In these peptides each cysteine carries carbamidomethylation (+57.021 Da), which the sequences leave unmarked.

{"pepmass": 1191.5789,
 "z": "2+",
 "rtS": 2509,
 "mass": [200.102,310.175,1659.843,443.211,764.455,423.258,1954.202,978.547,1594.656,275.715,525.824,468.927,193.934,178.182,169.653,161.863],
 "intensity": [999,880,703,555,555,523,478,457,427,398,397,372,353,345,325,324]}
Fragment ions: y2+ +YK = 310.175 | y3+ +I = 423.258 | y6+ +DLI = 764.455 | y8+ +VD = 978.547 | y15+ = 1659.843 | b2+ +AQ = 200.102 | int IVDD = 443.211
Candidate sequences:
- AQYSCLPNNEGGIVDDLIIYK	0.90
Modifications: only the fixed ones | Formula: C105H164N26O35S | Share of listed intensity explained: 58% | Cleavages seen: 6 of 20 | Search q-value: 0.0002 | Precursor neutral mass: 2381.143 Da | Residues whose order the peaks leave open: A1-Q2, Y3-L6, P7-I13, V14-D15, D16-I18, Y20-K21

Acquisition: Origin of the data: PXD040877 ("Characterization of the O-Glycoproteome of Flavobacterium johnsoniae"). Species: Flavobacterium johnsoniae UW101. Sample details: strain: UW101; material: soluble fraction; extract: SDS-PAGE gel bands, trypsin digest. Enzyme: trypsin. Instrument of acquisition: Orbitrap Fusion Lumos.